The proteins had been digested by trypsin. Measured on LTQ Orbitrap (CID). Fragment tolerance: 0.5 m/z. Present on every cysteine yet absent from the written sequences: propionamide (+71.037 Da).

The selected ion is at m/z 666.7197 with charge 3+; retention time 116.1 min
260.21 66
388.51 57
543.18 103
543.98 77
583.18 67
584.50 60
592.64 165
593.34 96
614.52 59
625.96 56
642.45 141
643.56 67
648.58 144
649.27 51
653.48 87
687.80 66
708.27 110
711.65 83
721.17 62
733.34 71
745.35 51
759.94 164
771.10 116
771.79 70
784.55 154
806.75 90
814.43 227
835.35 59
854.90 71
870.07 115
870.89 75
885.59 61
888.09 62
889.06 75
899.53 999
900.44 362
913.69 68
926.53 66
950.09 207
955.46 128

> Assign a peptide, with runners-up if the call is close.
{"VTGEAVDTAKLVGDVGLILK": 0.99}

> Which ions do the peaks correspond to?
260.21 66 y2
388.51 57 ?
543.18 103 y5 or b11++
543.98 77 ?
583.18 67 ?
584.50 60 ?
592.64 165 b12++
593.34 96 ?
614.52 59 ?
625.96 56 ?
642.45 141 y6
643.56 67 y6 13C
648.58 144 ?
649.27 51 ?
653.48 87 ?
687.80 66 ?
708.27 110 ?
711.65 83 ?
721.17 62 ?
733.34 71 ?
745.35 51 a8
759.94 164 ?
771.10 116 y15++
771.79 70 ?
784.55 154 ?
806.75 90 y16++
814.43 227 y8
835.35 59 ?
854.90 71 ?
870.07 115 b18++
870.89 75 ?
885.59 61 ?
888.09 62 ?
889.06 75 ?
899.53 999 y18++
900.44 362 ?
913.69 68 y9
926.53 66 b19++
950.09 207 y19++
955.46 128 b10-NH3

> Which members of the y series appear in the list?
y2, y6, y8, y9, y15, y16, y18 and y19.

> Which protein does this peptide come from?
Uncharacterized protein (CPZ25_000625, A0A4P9C3F6), residues 275 to 294.

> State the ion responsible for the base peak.
mz=899.53; ion=y18++; description=the last 18 residues (GEAVDTAKLVGDVGLILK), charge 2+